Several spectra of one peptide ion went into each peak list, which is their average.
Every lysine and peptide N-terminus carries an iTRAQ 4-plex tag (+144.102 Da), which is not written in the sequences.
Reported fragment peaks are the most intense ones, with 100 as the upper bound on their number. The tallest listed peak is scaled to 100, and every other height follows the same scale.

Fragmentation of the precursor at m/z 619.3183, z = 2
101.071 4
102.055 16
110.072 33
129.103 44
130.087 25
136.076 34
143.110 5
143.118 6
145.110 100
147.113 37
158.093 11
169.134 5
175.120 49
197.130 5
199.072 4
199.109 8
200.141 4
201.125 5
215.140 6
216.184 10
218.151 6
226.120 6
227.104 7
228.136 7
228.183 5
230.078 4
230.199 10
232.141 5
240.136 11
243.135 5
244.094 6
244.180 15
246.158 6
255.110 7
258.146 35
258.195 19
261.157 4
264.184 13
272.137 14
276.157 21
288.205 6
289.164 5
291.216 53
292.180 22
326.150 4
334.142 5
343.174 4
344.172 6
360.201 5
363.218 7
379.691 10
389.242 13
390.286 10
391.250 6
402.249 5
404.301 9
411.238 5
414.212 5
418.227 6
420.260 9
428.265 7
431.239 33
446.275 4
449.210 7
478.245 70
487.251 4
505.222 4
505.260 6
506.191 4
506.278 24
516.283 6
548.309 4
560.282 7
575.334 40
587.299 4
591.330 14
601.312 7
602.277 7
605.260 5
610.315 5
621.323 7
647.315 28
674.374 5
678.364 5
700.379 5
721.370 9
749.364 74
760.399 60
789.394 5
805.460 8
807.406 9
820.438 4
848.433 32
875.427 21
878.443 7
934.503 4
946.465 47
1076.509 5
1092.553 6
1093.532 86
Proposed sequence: FADLSEAANR
Probability: 99%
PTMs: only the fixed ones
Calculated mass: 1236.6220 Da
Explained intensity: 37%
Bond coverage: 9 of 9
Peak identities: imm(E) at 102.055, cleaved tag at 145.110, y1-NH3 at 158.093, y1 at 175.120, a1 at 264.184, y2-NH3 at 272.137, y2 at 289.164, b1 at 292.180, y3-NH3 at 343.174, y3 at 360.201, b2 at 363.218, y4-NH3 at 414.212, y4 at 431.239, b3 at 478.245, y5 at 560.282, b4 at 591.330, precursor-H2O^2+ at 610.315, y6 at 647.315, b5 at 678.364, y7 at 760.399, b6-H2O at 789.394, b6 at 807.406, y8 at 875.427, b7 at 878.443, y9 at 946.465

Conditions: The biological source of the sample is Plasmodium falciparum. Fragmented by HCD.